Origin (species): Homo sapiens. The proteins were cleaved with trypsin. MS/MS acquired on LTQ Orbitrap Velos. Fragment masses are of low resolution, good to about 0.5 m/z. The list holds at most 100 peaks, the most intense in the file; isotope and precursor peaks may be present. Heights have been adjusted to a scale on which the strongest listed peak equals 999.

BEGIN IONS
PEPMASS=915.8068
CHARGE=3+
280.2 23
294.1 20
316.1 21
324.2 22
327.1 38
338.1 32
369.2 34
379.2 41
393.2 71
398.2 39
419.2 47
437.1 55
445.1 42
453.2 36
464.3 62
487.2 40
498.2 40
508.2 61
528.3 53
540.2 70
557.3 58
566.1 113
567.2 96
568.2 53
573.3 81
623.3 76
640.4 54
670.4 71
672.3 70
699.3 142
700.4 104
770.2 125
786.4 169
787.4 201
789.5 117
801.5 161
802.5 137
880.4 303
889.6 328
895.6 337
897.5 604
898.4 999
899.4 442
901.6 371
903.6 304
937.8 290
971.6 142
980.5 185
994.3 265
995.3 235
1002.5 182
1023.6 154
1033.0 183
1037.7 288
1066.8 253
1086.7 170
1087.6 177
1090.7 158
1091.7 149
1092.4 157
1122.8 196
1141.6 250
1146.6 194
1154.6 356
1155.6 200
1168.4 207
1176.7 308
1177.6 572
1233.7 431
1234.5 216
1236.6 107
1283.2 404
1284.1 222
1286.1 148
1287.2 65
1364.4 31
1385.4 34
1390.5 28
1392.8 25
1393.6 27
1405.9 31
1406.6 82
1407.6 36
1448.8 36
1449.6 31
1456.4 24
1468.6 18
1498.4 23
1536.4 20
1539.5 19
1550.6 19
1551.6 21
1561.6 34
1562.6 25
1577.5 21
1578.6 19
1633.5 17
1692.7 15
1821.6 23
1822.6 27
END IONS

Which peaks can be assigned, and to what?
[(280.2, "y2 +VR(+6.02)"), (393.2, "y3 +I"), (464.3, "y4 +A"), (1037.7, "y19++"), (1087.6, "y20++ +V"), (1122.8, "y21++ +A"), (573.3, "b6"), (672.3, "b7 +V"), (1393.6, "b14"), (789.5, "b16++ +AL"), (1692.7, "b17 +D"), (1092.4, "b21++"), (1141.6, "b22++ +V"), (1177.6, "b23++ +A"), (1233.7, "b24++ +I"), (1283.2, "b25++ +V"), (895.6, "b18-H2O++"), (1002.5, "y18++ or a11"), (1168.4, "y10 or b23-H2O++")]

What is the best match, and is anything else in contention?
DDEAAAVALSSLIHALDDLDM(+15.99)VAIVR(+6.02) (prob. 0.99)

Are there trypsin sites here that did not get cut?
No missed cleavages.

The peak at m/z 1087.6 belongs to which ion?
m/z: 1087.6 | Ion: y20++ | Description: the last 20 residues (VALSSLIHALDDLDMVAIVR), charge 2+

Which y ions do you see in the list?
y2, y3, y4, y19, y20 and y21.